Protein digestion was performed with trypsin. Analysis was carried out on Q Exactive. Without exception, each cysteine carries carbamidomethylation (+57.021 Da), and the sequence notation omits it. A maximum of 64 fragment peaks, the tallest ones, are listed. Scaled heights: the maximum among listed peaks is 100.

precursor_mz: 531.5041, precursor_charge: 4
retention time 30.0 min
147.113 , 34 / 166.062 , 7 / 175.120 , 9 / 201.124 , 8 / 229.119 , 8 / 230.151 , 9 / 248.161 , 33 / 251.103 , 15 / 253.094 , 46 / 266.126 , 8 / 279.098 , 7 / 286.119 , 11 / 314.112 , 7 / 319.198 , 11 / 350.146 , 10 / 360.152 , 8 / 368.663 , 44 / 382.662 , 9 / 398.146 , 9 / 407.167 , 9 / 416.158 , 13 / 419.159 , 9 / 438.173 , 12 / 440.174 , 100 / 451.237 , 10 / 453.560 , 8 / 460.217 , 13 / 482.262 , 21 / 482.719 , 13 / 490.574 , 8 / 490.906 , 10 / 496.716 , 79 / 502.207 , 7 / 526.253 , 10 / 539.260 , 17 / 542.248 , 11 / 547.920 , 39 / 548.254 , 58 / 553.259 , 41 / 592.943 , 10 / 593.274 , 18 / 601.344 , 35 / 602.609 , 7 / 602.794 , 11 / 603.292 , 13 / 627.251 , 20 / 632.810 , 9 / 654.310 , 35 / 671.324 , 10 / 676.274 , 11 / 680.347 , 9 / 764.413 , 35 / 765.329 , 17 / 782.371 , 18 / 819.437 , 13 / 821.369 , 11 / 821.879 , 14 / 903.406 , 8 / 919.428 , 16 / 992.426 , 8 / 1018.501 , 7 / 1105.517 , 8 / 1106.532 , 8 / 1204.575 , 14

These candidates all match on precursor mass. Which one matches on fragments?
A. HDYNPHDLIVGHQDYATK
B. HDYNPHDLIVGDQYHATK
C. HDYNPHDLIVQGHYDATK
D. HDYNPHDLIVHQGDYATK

Choice D, HDYNPHDLIVHQGDYATK. Matched fragment ions of the b and y series: 21 for A, 18 for B, 18 for C and 25 for D.

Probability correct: 99%
Ions assigned: y1 at 147.113; internal DL-28 at 201.124; internal DL at 229.119; y2-18 at 230.151; y2 at 248.161; internal DY-28 at 251.103; b2 at 253.094; internal HQ at 266.126; internal DY at 279.098; y3 at 319.198; internal PHD at 350.146; b6^2 at 382.662; b3-18 at 398.146; b3 at 416.158; internal HQGD at 438.173; b7^2 at 440.174; y8^2 at 460.217; y4 at 482.262; b12^3 at 490.574; b12^3 M+1 at 490.906; b8^2 at 496.716; b14^3 at 547.920; b14^3 M+1 at 548.254; b9^2 at 553.259; b10^2 at 602.794; b10^2 M+1 at 603.292; b5 at 627.251; y6 at 654.310; b11^2 at 671.324; y12^2 at 680.347; y7 at 782.371; b14^2 at 821.369; y8 at 919.428; b8 at 992.426; y9 at 1018.501; b9 at 1105.517; b10 at 1204.575